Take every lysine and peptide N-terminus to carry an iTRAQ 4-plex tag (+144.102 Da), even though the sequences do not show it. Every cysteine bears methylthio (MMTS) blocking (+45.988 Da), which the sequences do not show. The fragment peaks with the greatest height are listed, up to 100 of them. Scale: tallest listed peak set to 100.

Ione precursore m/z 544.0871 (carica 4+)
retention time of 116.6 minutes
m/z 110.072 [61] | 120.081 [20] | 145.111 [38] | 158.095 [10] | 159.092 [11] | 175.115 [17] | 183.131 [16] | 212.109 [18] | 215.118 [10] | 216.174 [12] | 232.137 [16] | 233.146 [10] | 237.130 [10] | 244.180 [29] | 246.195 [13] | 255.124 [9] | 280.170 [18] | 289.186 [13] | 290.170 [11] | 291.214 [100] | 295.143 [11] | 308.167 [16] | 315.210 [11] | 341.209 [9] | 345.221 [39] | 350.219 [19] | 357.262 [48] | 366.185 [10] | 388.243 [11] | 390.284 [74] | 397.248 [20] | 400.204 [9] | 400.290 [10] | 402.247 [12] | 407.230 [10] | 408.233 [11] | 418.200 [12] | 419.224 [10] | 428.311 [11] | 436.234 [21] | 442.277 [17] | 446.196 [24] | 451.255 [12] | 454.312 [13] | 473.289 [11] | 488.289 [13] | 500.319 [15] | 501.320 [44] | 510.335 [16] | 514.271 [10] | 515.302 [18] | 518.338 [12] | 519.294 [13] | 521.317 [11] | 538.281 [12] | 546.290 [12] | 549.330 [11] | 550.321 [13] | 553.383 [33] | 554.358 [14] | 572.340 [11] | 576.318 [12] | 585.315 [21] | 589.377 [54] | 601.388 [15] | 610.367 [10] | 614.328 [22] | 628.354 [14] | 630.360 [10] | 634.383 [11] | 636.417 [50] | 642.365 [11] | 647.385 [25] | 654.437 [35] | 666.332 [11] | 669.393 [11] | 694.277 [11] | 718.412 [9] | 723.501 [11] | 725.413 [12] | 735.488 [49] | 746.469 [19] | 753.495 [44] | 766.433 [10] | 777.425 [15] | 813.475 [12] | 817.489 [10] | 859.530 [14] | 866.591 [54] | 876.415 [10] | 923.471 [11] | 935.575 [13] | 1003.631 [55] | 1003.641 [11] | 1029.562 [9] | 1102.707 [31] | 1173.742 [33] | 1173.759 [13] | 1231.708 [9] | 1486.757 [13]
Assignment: VLPVTVIHVAPNTVAQVK
Assignment confidence: 99%
Modified residues: only the fixed ones
Share of listed intensity explained: 42%
Backbone bonds with an ion: 14 of 17
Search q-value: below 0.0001
From protein: Large ribosomal subunit protein uL3 (rplC, B5ELX9)
Neutral mass: 2172.319 Da
Identified fragments: 110.072 is imm H; 244.180 is b(1); 291.214 is y(1); 350.219 is internal VIH; 357.262 is b(2); 390.284 is y(2); 454.312 is b(3); 501.320 is y(3)-NH3; 518.338 is y(3); 553.383 is b(4); 589.377 is y(4); 636.417 is b(5)-H2O; 647.385 is internal PVTVIH; 654.437 is b(5); 735.488 is b(6)-H2O; 753.495 is b(6); 866.591 is b(7); 1003.641 is b(8); 1102.707 is b(9); 1173.742 is b(10)

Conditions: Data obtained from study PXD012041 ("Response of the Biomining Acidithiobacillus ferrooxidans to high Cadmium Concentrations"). The biological source of the sample is Acidithiobacillus ferrooxidans ATCC 53993. Sample conditions: strain: ATCC 53993; material: cells; itraq mix: control (114), adapted to 100 mM CdSO4 (115), 60 min shock in 75 mM CdSO4 (116). Proteins were subjected to digestion with trypsin. Data acquired on TripleTOF 5600.